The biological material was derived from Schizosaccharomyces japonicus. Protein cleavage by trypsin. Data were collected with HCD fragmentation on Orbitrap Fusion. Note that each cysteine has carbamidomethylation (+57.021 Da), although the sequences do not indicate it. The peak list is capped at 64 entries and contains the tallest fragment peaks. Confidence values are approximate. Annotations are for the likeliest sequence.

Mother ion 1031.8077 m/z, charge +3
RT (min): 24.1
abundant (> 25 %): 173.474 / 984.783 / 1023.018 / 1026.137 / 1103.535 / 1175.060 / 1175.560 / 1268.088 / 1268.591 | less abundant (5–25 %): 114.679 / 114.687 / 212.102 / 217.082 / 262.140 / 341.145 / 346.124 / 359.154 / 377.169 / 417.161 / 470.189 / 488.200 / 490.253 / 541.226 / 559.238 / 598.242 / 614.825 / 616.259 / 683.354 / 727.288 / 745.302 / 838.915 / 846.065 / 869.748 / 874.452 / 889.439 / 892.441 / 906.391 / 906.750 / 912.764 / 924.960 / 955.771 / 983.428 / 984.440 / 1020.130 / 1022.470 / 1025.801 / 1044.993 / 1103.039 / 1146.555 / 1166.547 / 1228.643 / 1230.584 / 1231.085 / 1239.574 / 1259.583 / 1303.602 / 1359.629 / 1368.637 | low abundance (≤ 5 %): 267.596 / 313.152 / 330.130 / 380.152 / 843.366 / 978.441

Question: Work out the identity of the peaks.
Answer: y2 at 262.140, y3 at 377.169, y4 at 490.253, y8 at 874.452, y11 at 1228.643, y11++ at 614.825, y12++ at 683.354, y15++ at 838.915, y16++ at 889.439, y17++ at 924.960, y19++ at 1023.018, y20++ at 1103.039, y21++ at 1146.555, y22++ at 1175.060, y23++ at 1239.574, y24++ at 1268.088, y25++ at 1303.602, b4 at 359.154, b5 at 488.200, b6 at 559.238, b7 at 616.259, b8 at 745.302, y22-NH3++ at 1166.547, y23-H2O++ at 1230.584, y24-NH3++ at 1259.583, y26-NH3++ at 1359.629, b3-H2O at 212.102, b4-H2O at 341.145, b5-H2O at 470.189, b6-H2O at 541.226, b7-H2O at 598.242, b8-H2O at 727.288, p-H2O+++ at 1025.801, p-NH3+++ at 1026.137, int SE at 217.082, int EQ[Deamidated]A at 330.130, int SEQ[Deamidated] at 346.124, int ASEQ[Deamidated] at 417.161, y20++ iso1 at 1103.535, y22++ iso1 at 1175.560, y23-H2O++ iso1 at 1231.085, y24++ iso1 at 1268.591

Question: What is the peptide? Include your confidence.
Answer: AASEQ[Deamidated]AGEGSCPVATSSHHPEKPTSVLDDK
P(correct): 99%
Could also be: none

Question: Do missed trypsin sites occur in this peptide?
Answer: It has none.

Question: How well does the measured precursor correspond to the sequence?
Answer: Calculated m/z 1031.8070 implies an error of +0.6 ppm.